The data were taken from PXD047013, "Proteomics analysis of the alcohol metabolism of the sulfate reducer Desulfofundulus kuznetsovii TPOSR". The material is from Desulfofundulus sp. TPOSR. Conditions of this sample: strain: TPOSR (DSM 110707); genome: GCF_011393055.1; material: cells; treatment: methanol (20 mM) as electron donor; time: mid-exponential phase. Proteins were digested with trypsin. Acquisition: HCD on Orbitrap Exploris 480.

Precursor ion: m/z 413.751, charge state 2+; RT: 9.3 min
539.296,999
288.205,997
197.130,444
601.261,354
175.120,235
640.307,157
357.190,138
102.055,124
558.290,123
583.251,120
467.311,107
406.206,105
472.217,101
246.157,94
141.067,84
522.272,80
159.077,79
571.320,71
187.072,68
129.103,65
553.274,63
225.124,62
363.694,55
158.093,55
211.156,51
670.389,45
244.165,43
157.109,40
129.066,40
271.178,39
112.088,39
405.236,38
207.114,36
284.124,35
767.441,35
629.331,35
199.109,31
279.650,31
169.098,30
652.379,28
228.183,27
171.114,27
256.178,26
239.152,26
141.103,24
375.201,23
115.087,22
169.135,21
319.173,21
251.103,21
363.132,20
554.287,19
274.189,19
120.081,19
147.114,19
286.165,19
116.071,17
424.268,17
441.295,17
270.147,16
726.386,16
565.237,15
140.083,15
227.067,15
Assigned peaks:
175.120	y1 +R
288.205	y2 +I
571.320	y5 +PAD
286.165	y5(2+)
670.389	y6 +V
256.178	b2 +RV
424.268	b4 +PA
539.296	b5 +D
652.379	b6 +I
157.109	y1-18
158.093	y1-17
271.178	y2-17
239.152	b2-17
522.272	b5-17
228.183	a2
405.236	precursor-17(2+)
141.103	int PA-28
159.077	int AD-28
169.098	int PA
169.135	int VP-28
187.072	int AD
197.130	int VP
284.124	int PAD
112.088	immonium R-17
Matches:
1. RVPADIR | 0.95
Molecular formula: C35H63N13O10; Calculated monoisotopic mass: 825.4821 Da; Residues the ladder does not order: P3-A4